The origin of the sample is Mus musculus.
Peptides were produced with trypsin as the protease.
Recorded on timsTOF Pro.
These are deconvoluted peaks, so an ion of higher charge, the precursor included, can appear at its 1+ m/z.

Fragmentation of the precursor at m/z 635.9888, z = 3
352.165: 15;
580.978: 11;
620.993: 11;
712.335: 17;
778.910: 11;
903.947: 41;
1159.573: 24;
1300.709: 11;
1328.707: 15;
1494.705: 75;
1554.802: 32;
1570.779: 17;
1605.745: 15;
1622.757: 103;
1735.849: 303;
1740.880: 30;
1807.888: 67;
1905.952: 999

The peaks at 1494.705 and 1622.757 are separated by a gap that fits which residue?
The residue mass of glutamine (Q) is 128.059, which matches the gap of 128.052.

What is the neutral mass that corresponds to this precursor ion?
Take the m/z, subtract 1.00728, multiply what remains by 3, and you get 1904.945 Da.

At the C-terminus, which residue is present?
The residue is phenylalanine (F).

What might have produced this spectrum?
* VALQAEK(hib)LDHHPEWF (90%)

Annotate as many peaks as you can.
y2 at 352.17, y10 2+ at 712.34, y14 2+ at 903.95, a11 at 1300.71, b11 at 1328.71, y11 at 1494.71, b13 at 1554.80, y12-NH3 at 1605.75, y12 at 1622.76, y13 at 1735.85, b14 at 1740.88, precursor at 1905.95

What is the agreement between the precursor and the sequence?
By calculation the m/z is 635.9880, which means an error of +1.3 ppm.

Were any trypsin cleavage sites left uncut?
Zero missed sites.

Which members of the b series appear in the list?
b11, b13 and b14.

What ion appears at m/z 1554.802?
The annotation at m/z 1554.802 is b13, which stands for the first 13 residues (VALQAEKLDHHPE), charge 1+.